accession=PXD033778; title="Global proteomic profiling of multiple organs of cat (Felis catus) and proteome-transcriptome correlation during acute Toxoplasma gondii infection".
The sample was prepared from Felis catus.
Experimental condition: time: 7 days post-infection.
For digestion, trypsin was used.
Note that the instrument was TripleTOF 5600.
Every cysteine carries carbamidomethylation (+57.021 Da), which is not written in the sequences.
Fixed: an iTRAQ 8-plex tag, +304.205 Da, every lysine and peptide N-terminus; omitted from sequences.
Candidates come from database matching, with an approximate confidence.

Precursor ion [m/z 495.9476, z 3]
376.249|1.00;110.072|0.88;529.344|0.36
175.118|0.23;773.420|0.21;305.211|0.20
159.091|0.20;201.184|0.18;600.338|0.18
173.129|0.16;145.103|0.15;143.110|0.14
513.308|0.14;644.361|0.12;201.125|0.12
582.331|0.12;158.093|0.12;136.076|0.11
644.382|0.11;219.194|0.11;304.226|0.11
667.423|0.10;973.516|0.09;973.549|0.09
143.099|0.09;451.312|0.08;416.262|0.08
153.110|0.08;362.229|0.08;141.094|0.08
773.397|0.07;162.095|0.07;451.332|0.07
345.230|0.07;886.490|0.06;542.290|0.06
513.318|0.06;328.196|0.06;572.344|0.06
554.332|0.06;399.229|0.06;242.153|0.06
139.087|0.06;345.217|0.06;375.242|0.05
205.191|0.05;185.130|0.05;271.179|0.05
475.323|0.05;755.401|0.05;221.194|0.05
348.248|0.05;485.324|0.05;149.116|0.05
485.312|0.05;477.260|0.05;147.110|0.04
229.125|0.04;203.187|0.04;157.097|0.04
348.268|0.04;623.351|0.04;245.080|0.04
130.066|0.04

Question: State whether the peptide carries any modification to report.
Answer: No, nothing to report.

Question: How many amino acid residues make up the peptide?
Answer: It contains 11 residues.

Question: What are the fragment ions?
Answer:
376.249: b1+
110.072: H immonium
529.344: y5+
175.118: y1+
773.420: y7+
305.211: cleaved tag
600.338: b3+
513.308: b2+
582.331: b3-H2O+
158.093: y1-NH3+
644.382: y6+
973.516: y9+
416.262: y4+
345.230: y3+
886.490: y8+
328.196: y3-NH3+
572.344: a3+
399.229: y4-NH3+
185.130: int(LA)
271.179: y2-NH3+
755.401: y7-H2O+
485.312: a2+

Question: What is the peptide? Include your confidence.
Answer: AHSLEDLAGLR [0.99]

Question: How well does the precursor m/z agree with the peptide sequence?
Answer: The m/z should be 495.9491 in theory, so the error is -3.0 ppm.

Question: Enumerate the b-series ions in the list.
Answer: b1, b2 and b3.

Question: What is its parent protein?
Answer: FHA domain-containing protein (MKI67, A0ABI7X9I7), residues 1198 to 1208.

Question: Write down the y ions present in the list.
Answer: y1, y3, y4, y5, y6, y7, y8 and y9.